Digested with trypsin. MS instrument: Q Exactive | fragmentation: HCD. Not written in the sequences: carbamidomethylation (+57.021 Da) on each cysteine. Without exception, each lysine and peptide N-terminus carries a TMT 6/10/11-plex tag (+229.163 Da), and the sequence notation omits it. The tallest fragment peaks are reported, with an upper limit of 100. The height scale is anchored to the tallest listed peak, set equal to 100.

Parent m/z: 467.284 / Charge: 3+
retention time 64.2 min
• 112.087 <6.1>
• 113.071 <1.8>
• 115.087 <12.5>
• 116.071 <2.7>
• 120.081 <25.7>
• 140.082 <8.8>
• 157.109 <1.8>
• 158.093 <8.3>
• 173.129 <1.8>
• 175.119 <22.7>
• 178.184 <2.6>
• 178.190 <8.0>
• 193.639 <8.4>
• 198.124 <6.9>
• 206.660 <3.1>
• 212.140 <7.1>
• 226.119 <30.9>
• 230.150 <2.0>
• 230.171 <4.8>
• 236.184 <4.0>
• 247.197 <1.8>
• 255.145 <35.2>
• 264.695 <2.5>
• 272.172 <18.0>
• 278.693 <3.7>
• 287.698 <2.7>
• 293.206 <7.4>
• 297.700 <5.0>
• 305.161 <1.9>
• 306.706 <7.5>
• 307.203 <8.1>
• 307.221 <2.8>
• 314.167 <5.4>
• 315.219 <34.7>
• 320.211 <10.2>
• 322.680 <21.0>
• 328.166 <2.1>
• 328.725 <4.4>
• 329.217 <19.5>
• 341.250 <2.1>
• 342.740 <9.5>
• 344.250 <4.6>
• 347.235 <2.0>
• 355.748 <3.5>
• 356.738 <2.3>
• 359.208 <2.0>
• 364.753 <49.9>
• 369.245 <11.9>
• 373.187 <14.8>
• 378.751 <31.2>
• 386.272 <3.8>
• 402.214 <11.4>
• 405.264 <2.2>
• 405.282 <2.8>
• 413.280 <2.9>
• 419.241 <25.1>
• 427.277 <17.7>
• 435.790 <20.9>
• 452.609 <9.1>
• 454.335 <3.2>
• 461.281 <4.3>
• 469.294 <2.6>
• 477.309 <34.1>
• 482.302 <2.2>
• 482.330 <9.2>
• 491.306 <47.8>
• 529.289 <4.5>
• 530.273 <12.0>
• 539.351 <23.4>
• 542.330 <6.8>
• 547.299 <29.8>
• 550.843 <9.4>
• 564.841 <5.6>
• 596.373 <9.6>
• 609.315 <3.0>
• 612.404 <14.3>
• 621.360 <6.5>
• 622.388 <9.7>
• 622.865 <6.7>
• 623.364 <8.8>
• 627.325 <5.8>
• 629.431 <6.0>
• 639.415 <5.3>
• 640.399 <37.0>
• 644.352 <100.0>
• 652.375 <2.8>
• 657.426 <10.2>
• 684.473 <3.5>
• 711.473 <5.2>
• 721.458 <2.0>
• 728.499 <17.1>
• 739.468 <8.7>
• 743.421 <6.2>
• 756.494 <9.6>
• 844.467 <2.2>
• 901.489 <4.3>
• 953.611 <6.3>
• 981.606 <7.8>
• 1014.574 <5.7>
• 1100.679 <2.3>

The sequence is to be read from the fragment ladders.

The neutral mass is 1398.830 Da for the 3+ precursor at m/z 467.284.

y series, read from the C-terminus, beginning at water plus a proton (19.018):
y1 175.119: +156.101 = R
y2 272.172: +97.053 = P
y3 419.241: +147.069 = F
y4 547.299: +128.058 = Q
y5 644.352: +97.053 = P
y6 743.421: +99.069 = V
y7 844.467: +101.046 = T
y8 901.489: +57.022 = G
y9 1014.574: +113.085 = L/I
Mass difference, last y ion to MH+: 385.26 = R with the terminal +229.16

b series (read from the N-terminus; start 1.007, a proton):
b1 386.272: +385.265 = R with the terminal +229.16
b(n) 657.426: +271.154 = residues not identified by this step
b(n) 756.494: +99.068 = V
b(n) 981.606: +225.112 = maybe P + Q; order not shown
The gap from the last b ion to the whole peptide (MH+, less water) is 400.22, which corresponds to residues not identified by this step

The peptide that matches is RLGTVPQFPR, with a calculated mass of 1398.830 Da. The mass differences alone cannot distinguish L from I.

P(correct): 99%
Matched peaks: y(1) 175.119, y(2) 272.172, y(3) 419.241, y(4) 547.299, y(5) 644.352, y(5)^2 322.680, y(6) 743.421, y(7) 844.467, y(8) 901.489, y(9) 1014.574, b(1) 386.272, b(1)^2 193.639, b(3)^2 278.693, b(4) 657.426, b(4)^2 329.217, b(5) 756.494, b(5)^2 378.751, b(6)^2 427.277, b(7) 981.606, b(7)^2 491.306, b(8)^2 564.841, y(1)-H2O 157.109, y(1)-NH3 158.093, y(2)-NH3 255.145, y(3)-NH3 402.214, y(4)-H2O 529.289, y(4)-NH3 530.273, y(5)-NH3 627.325, y(5)-NH3^2 314.167, b(2)-NH3 482.330, b(3)-NH3 539.351, b(4)-H2O 639.415, b(4)-NH3 640.399, b(4)-H2O^2 320.211, b(5)-NH3 739.468, b(7)-H2O^2 482.302, a(4) 629.431, a(5) 728.499, a(7) 953.611, precursor-H2O^3 461.281, internal PQ-CO 198.124, internal PQ 226.119, internal PQF 373.187, immonium R-NH3 112.087, immonium F 120.081, cleaved tag 230.171